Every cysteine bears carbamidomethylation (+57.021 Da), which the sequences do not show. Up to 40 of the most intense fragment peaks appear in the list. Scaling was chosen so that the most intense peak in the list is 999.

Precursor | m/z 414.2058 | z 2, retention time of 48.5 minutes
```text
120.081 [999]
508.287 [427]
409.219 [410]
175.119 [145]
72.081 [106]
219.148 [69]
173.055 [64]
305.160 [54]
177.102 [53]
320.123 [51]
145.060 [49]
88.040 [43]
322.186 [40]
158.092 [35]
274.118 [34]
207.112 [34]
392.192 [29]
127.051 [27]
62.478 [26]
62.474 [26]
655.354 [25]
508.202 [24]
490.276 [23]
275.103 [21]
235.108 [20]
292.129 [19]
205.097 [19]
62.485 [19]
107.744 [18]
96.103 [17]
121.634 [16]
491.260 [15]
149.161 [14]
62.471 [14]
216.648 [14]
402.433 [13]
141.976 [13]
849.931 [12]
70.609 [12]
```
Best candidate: DGFVSFR (prob. 0.99)
PTMs: none
Molecular formula: C38H54N10O11
Theoretical neutral mass: 826.3974 Da
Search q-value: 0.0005
Species: Aspergillus brasiliensis
Order not fixed by the main ion series: D1-G2
Annotation: 175.119 = y1; 322.186 = y2; 409.219 = y3; 508.287 = y4; 655.354 = y5; 173.055 = b2; 320.123 = b3; 158.092 = y1-17; 305.160 = y2-17; 392.192 = y3-17; 490.276 = y4-18; 491.260 = y4-17; 88.040 = a1; 145.060 = a2; 292.129 = a3; 177.102 = GF-28 internal; 205.097 = GF internal; 207.112 = SF-28 internal; 235.108 = SF internal; 72.081 = imm. V; 120.081 = imm. F

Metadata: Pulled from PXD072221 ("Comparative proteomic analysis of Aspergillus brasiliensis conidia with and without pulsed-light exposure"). The sample was obtained from Aspergillus brasiliensis CBS 101740. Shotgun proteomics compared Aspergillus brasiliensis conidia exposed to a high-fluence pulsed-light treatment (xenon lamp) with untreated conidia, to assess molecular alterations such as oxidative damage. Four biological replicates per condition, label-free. Sample conditions: strain: CBS 101740; material: conidia; treatment: untreated control; dose: 0 J/cm2. The protease used was trypsin. The instrument was Q Exactive HF.